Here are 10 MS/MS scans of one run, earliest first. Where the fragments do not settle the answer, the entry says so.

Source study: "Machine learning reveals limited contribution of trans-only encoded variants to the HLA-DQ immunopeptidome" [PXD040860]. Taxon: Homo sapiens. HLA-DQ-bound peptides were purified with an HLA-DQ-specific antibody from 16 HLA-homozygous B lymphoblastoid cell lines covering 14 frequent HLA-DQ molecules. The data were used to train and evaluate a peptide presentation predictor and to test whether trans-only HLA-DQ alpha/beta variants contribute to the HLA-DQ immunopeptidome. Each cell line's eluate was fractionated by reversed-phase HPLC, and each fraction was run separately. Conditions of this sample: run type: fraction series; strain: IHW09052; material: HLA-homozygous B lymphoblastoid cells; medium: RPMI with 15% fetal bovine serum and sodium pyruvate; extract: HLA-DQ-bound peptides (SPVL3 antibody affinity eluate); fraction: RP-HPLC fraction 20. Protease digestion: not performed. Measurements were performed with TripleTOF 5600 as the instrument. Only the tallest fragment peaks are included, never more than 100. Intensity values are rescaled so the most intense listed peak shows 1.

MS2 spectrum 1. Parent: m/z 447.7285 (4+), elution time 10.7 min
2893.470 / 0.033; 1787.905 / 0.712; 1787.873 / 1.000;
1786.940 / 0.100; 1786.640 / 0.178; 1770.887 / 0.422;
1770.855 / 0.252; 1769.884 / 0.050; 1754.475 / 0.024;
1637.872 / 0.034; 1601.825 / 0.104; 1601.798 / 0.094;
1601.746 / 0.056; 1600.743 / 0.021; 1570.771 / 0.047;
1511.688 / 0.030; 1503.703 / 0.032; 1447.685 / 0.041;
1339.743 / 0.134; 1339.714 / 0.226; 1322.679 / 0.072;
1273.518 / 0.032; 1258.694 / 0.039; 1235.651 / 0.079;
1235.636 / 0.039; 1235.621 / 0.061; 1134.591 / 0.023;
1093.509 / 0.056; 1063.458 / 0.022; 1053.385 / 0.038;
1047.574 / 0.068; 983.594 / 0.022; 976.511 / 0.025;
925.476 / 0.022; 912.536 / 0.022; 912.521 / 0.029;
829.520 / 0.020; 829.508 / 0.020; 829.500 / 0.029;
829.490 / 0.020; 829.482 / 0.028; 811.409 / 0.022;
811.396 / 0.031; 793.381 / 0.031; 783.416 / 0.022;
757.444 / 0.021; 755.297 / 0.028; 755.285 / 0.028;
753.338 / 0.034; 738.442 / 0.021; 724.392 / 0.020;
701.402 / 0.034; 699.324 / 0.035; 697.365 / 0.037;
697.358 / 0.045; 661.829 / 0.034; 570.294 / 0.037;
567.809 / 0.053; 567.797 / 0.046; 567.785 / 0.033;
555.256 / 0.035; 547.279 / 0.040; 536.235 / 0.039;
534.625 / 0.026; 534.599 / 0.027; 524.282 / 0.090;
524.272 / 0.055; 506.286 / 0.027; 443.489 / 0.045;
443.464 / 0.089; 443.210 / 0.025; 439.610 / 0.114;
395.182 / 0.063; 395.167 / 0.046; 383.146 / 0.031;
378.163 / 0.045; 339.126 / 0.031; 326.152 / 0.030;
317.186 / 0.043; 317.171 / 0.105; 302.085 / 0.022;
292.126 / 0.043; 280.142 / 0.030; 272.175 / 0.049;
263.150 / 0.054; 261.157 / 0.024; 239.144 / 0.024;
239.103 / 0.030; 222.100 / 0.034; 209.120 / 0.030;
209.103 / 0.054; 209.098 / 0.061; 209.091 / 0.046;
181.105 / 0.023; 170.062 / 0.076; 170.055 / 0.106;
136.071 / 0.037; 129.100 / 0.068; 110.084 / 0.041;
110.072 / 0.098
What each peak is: 110.07 -> immonium H; 129.10 -> y1-H2O; 395.18 -> b3; 443.46 -> precursor-NH3^4+; 524.28 -> y9^2+; 534.60 -> y15^3+; 567.80 -> y10^2+; 661.83 -> y12^2+; 697.36 -> y13^2+; 699.32 -> b13-NH3^2+; 829.49 -> y7; 912.52 -> y8-CH4SO; 976.51 -> y8; 1047.57 -> y9; 1134.59 -> y10; 1235.64 -> y11; 1322.68 -> y12; 1511.69 -> b14-NH3; 1601.80 -> y15; 1787.87 -> precursor
Leading candidate: WAHASTSAM[+15.9949]ADRINIK (strong, 90%)
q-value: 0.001 | Order not fixed by the main ion series: A2-H3, A10-K16

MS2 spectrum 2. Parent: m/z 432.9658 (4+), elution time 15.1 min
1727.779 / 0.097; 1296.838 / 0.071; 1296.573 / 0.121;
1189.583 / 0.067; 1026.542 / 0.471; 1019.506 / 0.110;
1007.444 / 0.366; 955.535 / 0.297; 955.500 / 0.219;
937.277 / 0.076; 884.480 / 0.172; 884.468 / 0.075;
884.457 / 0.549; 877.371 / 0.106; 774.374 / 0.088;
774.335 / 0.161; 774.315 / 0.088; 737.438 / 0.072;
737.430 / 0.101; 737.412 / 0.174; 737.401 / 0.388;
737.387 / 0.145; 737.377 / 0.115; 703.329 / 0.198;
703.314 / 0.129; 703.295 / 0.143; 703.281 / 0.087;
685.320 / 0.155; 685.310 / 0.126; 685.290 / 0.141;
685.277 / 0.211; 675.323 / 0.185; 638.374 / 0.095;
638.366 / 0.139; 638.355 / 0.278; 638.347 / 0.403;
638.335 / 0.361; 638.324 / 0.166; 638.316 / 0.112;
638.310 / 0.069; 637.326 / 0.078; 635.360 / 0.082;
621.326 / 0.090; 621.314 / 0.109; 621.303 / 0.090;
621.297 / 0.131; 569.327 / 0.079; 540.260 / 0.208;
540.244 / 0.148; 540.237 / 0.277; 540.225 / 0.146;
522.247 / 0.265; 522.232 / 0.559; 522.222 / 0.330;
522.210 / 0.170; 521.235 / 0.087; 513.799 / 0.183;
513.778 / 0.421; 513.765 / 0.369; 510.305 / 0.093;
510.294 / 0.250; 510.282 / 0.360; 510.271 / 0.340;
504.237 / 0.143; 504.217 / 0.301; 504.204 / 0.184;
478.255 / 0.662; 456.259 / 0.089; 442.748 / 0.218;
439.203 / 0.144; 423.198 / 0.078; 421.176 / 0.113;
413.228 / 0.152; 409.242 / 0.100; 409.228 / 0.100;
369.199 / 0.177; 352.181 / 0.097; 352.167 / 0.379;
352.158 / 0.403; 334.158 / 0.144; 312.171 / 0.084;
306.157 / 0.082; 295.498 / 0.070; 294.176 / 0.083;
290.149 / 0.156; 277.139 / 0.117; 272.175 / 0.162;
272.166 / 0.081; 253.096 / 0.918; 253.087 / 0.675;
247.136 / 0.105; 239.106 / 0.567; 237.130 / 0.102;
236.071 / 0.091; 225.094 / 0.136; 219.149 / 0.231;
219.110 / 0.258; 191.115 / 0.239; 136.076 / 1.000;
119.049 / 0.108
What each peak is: 136.08 -> immonium Y; 225.09 -> a2; 253.10 -> b2; 272.18 -> y2; 290.15 -> internal-AAF; 295.50 -> y7^3+; 352.16 -> b3; 369.20 -> y6^2+; 409.23 -> y3; 421.18 -> b4-H2O; 423.20 -> b8^2+; 442.75 -> y7^2+; 478.26 -> y8^2+; 510.28 -> y4; 513.78 -> y9^2+; 522.23 -> b5-H2O; 540.24 -> b5; 621.31 -> y5-NH3; 637.33 -> y11-NH3^2+; 638.34 -> y5; 685.29 -> b6-H2O; 703.31 -> b6; 737.40 -> y6; 774.34 -> b7; 884.47 -> y7; 955.50 -> y8; 1026.54 -> y9
Leading candidate: DHVSTYAAFVQTHRP (very strong, 99%)
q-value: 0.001 | Order not fixed by the main ion series: D1-H2, S4-T5, R14-P15

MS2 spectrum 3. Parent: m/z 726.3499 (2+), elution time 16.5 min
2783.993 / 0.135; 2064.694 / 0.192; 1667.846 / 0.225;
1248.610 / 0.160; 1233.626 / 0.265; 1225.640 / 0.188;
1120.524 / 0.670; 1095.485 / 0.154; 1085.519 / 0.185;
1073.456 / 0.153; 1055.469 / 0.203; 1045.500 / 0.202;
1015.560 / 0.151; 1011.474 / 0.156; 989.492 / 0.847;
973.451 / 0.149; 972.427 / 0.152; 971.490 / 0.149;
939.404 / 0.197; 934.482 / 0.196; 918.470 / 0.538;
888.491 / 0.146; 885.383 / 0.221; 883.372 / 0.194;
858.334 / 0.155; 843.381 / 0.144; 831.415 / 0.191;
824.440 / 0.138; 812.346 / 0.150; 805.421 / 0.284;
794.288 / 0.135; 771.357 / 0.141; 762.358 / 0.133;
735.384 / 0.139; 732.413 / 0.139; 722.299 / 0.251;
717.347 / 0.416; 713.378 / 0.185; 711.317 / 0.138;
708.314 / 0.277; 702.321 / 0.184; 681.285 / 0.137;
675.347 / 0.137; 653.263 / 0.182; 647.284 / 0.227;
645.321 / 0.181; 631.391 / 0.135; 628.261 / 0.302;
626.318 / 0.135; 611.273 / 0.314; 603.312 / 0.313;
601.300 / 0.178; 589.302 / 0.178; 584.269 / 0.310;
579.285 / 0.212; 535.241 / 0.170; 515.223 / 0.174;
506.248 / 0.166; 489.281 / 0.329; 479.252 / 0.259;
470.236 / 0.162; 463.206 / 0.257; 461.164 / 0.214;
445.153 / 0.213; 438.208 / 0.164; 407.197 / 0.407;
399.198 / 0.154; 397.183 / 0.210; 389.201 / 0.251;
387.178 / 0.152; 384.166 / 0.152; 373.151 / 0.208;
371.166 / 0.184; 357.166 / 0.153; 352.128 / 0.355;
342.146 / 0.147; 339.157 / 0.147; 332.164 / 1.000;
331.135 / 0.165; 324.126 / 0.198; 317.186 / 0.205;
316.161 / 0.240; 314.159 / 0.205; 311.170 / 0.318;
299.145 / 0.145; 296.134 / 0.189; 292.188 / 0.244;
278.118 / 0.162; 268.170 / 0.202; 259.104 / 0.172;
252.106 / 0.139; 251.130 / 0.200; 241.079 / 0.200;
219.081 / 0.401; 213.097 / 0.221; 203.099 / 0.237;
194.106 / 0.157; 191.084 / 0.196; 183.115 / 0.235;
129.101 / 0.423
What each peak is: 191.08 -> a2; 219.08 -> b2; 314.16 -> b3-H2O; 332.16 -> b3; 463.21 -> b4; 603.31 -> y6; 717.35 -> precursor-H2O^2+; 831.42 -> y8; 918.47 -> y9; 971.49 -> y10-H2O; 989.49 -> y10; 1120.52 -> y11; 1233.63 -> y12; 1248.61 -> b12
Leading candidate: M[+15.9949]ALMASLDAEKAQG (very strong, 99%)
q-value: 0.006 | Order not fixed by the main ion series: M1-A2, L7-D8, A9-A12, Q13-G14

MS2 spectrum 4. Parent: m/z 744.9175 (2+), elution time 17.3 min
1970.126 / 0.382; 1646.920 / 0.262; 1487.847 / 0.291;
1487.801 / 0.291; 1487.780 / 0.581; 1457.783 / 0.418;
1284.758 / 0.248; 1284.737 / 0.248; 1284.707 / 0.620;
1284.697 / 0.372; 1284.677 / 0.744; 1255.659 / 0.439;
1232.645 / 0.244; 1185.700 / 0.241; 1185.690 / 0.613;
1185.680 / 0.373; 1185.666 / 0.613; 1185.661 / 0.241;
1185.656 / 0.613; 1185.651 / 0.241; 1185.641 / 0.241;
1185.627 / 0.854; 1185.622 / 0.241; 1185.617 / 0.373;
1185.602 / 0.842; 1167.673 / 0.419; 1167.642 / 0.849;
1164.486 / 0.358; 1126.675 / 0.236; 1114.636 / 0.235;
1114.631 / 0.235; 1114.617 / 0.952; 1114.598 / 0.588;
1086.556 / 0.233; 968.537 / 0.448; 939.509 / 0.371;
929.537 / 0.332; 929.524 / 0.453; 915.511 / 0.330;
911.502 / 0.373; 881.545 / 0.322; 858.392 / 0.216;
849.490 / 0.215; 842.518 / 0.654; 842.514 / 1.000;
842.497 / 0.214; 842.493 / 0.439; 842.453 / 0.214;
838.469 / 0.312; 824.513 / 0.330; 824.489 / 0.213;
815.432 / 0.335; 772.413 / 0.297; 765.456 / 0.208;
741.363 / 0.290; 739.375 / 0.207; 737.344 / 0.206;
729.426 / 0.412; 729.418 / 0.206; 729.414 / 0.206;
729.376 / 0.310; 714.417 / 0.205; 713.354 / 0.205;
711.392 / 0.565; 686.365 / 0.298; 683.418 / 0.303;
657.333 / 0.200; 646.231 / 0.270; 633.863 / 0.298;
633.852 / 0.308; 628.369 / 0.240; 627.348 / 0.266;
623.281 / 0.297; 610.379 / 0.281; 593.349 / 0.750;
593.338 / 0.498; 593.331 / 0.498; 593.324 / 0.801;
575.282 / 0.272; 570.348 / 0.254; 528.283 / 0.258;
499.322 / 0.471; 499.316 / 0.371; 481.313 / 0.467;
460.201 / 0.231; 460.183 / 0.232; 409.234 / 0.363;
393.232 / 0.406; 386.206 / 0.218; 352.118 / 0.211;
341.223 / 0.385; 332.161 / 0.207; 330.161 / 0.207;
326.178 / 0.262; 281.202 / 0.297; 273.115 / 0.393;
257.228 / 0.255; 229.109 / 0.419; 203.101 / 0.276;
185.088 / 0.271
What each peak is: 281.20 -> b3-H2O; 386.21 -> internal-LSGQ; 481.31 -> b5-H2O; 499.32 -> b5; 593.32 -> b12^2+; 628.37 -> b6; 633.85 -> b13-H2O^2+; 711.39 -> b7-H2O; 729.41 -> b7; 824.49 -> b8-H2O; 842.50 -> b8; 911.50 -> b9-H2O; 929.52 -> b9; 968.54 -> b10-H2O; 1114.62 -> b11; 1167.64 -> b12-H2O; 1185.65 -> b12; 1284.71 -> b13
Leading candidate: KAVTVETLSGQAVVS (very strong, 99%)
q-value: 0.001 | Order not fixed by the main ion series: K1-V5, G10-Q11, V14-S15

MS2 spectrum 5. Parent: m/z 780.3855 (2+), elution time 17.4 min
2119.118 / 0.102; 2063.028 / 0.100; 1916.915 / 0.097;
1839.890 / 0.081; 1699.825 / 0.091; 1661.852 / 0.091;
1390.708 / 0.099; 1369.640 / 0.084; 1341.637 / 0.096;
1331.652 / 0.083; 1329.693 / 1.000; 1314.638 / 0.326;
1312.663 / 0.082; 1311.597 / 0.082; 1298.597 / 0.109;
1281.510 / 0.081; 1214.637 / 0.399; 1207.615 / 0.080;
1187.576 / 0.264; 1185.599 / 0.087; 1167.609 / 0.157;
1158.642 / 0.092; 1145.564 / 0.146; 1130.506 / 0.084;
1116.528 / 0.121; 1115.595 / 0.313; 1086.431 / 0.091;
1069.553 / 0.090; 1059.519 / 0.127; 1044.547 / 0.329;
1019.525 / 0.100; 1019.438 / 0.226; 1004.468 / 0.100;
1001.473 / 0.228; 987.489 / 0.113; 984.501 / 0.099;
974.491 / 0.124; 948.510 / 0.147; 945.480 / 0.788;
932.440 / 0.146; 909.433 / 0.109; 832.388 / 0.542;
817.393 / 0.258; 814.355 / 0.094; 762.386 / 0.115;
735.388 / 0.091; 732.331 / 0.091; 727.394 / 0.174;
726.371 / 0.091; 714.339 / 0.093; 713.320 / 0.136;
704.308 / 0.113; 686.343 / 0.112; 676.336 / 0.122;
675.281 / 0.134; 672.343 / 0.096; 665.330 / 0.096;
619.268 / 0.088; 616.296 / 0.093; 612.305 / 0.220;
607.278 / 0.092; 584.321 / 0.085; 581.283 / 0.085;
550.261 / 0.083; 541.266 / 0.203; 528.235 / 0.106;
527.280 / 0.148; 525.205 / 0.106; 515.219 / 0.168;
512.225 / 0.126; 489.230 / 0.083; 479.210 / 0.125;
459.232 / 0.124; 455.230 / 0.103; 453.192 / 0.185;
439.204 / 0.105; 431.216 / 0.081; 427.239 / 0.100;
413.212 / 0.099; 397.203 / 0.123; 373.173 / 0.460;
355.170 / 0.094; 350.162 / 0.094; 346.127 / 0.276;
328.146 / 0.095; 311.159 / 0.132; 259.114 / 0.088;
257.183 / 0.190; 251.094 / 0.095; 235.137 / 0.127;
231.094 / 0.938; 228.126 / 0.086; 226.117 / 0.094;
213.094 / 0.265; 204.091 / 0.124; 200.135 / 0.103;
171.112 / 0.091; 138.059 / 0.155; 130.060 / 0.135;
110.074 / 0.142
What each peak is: 231.09 -> y2; 346.13 -> y3; 665.33 -> b13^2+; 832.39 -> b8; 945.48 -> b9; 1044.55 -> b10; 1115.60 -> b11; 1214.64 -> b12; 1312.66 -> b13-NH3; 1329.69 -> b13
Leading candidate: KPTMSSAEIVAVDPD (strong, 90%)
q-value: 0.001 | Order not fixed by the main ion series: K1-E8, P14-D15

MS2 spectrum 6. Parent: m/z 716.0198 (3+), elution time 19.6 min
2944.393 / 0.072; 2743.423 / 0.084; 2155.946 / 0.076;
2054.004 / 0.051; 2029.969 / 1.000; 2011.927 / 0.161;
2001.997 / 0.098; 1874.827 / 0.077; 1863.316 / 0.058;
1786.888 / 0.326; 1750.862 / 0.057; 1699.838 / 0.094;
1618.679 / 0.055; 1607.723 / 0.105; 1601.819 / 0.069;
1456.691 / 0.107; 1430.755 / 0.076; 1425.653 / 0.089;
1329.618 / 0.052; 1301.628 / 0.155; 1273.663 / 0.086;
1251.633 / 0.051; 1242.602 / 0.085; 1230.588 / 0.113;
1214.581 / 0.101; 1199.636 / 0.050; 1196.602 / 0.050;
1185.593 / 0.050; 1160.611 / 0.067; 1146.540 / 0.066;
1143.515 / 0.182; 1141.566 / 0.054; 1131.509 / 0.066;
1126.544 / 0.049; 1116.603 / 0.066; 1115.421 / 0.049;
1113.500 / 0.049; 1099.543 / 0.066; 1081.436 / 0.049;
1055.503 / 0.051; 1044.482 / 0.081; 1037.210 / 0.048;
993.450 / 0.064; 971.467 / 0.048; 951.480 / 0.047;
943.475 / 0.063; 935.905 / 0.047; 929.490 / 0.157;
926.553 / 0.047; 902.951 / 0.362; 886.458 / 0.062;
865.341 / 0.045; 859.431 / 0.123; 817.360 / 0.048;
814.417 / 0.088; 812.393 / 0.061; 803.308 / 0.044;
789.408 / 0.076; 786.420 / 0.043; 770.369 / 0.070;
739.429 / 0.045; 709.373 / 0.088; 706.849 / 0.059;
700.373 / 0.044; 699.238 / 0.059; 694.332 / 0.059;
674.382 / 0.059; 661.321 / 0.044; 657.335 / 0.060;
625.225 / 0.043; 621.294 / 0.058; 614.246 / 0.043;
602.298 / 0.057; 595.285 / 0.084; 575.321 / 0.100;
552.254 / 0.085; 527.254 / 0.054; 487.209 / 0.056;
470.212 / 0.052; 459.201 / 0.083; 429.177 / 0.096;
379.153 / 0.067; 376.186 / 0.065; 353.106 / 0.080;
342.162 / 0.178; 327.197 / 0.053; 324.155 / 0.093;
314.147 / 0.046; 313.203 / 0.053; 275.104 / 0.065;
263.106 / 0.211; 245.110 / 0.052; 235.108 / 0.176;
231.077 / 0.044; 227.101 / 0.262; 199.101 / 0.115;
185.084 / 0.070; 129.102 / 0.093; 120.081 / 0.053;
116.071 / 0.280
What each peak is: 116.07 -> y1; 120.08 -> immonium F; 227.10 -> y2-H2O; 235.11 -> a2; 245.11 -> y2; 263.11 -> b2; 324.16 -> y3-H2O; 342.16 -> y3; 376.19 -> b3; 575.32 -> b5; 674.38 -> b6; 700.37 -> b13-H2O^2+; 709.37 -> b13^2+; 789.41 -> b7; 859.43 -> b16^2+; 902.95 -> b17^2+; 951.48 -> b18^2+; 1160.61 -> b10; 1301.63 -> b12-NH3; 1699.84 -> b16-H2O; 1786.89 -> b17-H2O
Leading candidate: DFLKAVDTNRASVGQDSPEP (very strong, 99%)
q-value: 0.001 | Order not fixed by the main ion series: D1-F2, K4-A5, T8-R10, A11-V13, G14-D16

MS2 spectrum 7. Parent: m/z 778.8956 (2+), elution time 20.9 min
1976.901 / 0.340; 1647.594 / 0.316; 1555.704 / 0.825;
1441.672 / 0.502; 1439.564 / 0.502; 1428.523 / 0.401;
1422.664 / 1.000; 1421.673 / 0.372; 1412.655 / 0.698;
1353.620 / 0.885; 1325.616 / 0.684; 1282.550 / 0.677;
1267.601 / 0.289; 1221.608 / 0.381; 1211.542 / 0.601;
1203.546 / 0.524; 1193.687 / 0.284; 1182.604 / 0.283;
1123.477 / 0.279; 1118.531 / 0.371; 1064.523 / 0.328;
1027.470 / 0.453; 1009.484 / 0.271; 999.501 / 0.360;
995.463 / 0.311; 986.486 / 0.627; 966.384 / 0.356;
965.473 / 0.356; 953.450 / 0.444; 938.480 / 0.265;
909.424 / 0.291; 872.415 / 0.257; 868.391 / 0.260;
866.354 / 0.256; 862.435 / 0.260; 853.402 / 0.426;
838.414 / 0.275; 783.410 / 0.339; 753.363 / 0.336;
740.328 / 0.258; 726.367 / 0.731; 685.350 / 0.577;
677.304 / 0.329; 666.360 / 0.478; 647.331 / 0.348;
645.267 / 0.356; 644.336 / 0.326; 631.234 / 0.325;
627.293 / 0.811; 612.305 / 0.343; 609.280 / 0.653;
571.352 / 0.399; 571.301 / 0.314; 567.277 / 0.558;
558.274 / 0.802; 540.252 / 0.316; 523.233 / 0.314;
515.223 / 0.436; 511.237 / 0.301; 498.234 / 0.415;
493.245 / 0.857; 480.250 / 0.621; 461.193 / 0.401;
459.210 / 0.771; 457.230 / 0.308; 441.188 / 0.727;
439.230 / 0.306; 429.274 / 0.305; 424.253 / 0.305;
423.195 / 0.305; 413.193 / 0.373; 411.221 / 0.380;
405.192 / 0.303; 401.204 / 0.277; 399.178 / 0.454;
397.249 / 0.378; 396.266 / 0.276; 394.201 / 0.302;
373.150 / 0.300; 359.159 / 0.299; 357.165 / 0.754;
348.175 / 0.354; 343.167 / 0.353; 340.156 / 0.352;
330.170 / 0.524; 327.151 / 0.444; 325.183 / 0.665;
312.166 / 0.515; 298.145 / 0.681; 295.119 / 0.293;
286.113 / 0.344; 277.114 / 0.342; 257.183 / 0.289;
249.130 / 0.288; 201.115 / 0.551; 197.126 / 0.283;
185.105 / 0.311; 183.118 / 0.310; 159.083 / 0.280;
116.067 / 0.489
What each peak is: 330.17 -> b3; 457.23 -> y4-NH3; 459.21 -> b4; 558.27 -> b5; 571.30 -> y5; 627.29 -> b6-H2O; 685.35 -> y6; 726.37 -> b7-H2O; 986.49 -> b10; 999.50 -> y10; 1182.60 -> b12
Leading candidate: EVTEVSVGANPVQVE (strong, 90%)
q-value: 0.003 | Order not fixed by the main ion series: E1-T3, S6-A9, P11-V12, Q13-E15

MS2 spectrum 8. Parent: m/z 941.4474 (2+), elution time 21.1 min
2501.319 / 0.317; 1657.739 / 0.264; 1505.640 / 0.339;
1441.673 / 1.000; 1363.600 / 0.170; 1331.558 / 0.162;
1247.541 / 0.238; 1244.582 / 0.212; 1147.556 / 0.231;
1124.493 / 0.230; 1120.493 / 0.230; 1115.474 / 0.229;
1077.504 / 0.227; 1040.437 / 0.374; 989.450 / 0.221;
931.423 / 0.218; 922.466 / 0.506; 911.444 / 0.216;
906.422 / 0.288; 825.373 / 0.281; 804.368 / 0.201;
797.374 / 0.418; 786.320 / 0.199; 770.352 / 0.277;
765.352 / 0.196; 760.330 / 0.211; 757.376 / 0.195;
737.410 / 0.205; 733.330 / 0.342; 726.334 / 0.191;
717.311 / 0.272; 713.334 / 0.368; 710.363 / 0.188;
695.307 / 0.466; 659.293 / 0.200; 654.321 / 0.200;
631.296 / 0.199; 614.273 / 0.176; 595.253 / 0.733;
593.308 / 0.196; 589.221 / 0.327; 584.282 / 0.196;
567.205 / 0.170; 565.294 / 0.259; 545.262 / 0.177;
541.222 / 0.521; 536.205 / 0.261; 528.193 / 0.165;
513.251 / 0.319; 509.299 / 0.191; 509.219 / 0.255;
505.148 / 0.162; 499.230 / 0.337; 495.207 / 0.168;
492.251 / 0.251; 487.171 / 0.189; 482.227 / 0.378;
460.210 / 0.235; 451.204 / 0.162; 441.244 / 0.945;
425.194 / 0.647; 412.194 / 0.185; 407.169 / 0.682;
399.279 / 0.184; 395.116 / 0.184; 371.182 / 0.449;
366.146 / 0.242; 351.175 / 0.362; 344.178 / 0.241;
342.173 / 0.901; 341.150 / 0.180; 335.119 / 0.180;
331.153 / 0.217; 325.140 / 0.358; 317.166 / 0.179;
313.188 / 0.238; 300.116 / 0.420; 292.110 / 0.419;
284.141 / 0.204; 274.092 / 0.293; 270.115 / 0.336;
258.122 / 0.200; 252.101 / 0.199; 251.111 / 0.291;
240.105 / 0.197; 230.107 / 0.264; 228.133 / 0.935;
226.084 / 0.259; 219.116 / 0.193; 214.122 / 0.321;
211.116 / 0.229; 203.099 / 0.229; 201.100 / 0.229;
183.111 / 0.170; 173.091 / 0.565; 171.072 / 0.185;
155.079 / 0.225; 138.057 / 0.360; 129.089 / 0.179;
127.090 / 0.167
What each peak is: 155.08 -> y2-H2O; 173.09 -> y2; 228.13 -> b2; 342.17 -> b3; 441.24 -> b4; 922.47 -> b9-H2O
Leading candidate: NLNVPDSSLPAENEATGPG (weak, 60%)

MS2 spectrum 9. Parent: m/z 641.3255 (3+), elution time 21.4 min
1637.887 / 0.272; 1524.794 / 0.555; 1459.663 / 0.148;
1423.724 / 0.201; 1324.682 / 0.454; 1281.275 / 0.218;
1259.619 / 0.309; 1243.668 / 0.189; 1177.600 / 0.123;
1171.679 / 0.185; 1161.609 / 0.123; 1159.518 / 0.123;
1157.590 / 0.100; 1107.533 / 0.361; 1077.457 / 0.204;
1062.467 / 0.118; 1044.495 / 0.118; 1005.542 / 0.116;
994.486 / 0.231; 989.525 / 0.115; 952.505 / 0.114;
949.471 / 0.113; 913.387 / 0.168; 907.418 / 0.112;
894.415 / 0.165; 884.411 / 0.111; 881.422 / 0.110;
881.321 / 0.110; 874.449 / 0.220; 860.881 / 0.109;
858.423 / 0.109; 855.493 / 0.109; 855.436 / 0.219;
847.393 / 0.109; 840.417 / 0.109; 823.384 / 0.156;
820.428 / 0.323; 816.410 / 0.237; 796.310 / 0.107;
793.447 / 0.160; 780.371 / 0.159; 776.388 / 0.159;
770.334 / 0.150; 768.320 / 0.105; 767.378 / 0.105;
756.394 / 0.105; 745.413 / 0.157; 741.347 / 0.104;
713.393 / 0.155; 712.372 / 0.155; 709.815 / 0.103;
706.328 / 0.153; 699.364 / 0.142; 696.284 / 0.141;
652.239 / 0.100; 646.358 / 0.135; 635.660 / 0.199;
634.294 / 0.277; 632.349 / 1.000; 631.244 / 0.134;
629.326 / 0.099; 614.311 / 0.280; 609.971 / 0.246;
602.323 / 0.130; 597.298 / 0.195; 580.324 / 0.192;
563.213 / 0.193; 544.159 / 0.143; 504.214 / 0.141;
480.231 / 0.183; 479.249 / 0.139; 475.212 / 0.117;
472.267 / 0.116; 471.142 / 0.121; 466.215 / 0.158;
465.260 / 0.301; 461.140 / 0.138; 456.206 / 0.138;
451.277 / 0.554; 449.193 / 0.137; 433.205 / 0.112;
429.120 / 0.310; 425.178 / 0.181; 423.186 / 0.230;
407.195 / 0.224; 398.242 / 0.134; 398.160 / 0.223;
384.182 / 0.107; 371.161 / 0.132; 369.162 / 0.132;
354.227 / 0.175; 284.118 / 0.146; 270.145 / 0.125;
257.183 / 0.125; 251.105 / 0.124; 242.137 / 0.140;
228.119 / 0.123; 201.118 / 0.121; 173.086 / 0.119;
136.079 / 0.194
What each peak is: 284.12 -> b3; 384.18 -> internal-PANT; 398.16 -> b4; 407.20 -> y3; 632.35 -> y5; 635.66 -> precursor-NH3^3+; 712.37 -> y12^2+; 745.41 -> y6; 855.44 -> y15^2+; 874.45 -> y7; 1159.52 -> b11-H2O; 1161.61 -> y10; 1324.68 -> y11; 1423.72 -> y12; 1524.79 -> y13
Leading candidate: DPANTVYSTVEIPKKME (very strong, 99%)
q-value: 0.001 | Order not fixed by the main ion series: D1-P2, S8-V10, P13-K14, K15-E17

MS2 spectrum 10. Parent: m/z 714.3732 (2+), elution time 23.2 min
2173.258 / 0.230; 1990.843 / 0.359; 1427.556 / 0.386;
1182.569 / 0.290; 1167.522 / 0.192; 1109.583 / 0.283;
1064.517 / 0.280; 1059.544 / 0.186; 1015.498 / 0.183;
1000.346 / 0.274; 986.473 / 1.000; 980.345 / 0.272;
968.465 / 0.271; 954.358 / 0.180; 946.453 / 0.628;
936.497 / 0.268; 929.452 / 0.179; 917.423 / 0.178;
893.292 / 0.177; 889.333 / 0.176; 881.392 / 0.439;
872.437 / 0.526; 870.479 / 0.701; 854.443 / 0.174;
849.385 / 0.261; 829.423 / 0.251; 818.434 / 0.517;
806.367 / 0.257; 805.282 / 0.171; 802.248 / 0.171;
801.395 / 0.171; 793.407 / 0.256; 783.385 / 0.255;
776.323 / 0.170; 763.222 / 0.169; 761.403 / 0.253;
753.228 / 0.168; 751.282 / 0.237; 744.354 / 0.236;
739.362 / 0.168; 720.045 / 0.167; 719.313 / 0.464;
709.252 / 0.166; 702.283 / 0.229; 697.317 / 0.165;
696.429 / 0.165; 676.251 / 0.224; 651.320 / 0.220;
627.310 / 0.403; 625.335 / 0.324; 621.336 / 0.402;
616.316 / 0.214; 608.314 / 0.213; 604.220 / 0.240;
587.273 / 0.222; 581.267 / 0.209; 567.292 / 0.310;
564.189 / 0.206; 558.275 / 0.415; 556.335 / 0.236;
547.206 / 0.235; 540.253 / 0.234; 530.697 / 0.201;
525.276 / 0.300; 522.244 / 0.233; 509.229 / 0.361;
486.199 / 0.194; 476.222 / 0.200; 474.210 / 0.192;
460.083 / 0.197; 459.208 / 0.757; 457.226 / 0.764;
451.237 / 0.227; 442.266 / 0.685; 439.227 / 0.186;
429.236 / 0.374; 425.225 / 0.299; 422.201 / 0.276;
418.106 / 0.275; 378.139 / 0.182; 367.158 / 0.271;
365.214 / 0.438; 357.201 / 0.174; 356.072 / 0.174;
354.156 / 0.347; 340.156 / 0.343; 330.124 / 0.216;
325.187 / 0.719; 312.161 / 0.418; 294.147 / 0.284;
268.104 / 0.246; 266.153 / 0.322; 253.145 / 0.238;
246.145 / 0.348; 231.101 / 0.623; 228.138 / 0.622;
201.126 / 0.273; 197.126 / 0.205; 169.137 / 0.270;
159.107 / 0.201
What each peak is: 201.13 -> a2; 246.15 -> y2; 312.16 -> b3-H2O; 325.19 -> internal-PVQ; 429.24 -> internal-VTEV; 439.23 -> internal-NPVQ; 442.27 -> y4; 459.21 -> b4; 558.28 -> b5; 783.39 -> b8-H2O; 801.40 -> b8; 870.48 -> y9; 872.44 -> b9; 968.47 -> b10-H2O; 986.47 -> b10
Leading candidate: EVTEVSVGANPVQV (strong, 90%)
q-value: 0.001 | Order not fixed by the main ion series: E1-E4, S6-G8, P11-V12, Q13-V14